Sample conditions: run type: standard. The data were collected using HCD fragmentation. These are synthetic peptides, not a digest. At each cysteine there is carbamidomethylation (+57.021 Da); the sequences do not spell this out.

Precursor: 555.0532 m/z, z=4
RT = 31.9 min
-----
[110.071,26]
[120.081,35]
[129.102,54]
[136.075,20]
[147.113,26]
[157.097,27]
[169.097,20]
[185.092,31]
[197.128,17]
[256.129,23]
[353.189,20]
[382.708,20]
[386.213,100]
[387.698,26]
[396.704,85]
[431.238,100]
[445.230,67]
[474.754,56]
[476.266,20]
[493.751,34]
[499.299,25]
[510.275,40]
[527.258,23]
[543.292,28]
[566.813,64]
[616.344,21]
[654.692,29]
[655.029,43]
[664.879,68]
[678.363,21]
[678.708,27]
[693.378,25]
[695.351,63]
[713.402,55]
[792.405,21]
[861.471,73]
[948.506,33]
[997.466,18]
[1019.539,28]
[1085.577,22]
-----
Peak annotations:
386.213	y4
499.299	y5
693.378	y7
382.708	y8^2+
861.471	y9
431.238	y9^2+
948.506	y10
474.754	y10^2+
1019.539	y11
510.275	y11^2+
566.813	y12^2+
616.344	y13^2+
664.879	y14^2+
713.402	y15^2+
654.692	y20^3+
678.363	y21^3+
185.092	b2
256.129	b3
695.351	b7
792.405	b8
396.704	b8^2+
445.230	b9^2+
493.751	b10^2+
1085.577	b11
543.292	b11^2+
387.698	b8-H2O^2+
157.097	a2
169.097	int(PA)
197.128	int(PV)
110.071	H immonium
655.029	y20^3+ iso1
Best candidate: SPAPREGPPPVLASPAGHLPGGR 0.99
Modifications: none
Chemical formula: C98H157N31O28
Calculated mass: 2216.1814 Da
Explained intensity: 84%
Bonds covered: 14 of 22
Neutral mass: 2216.184 Da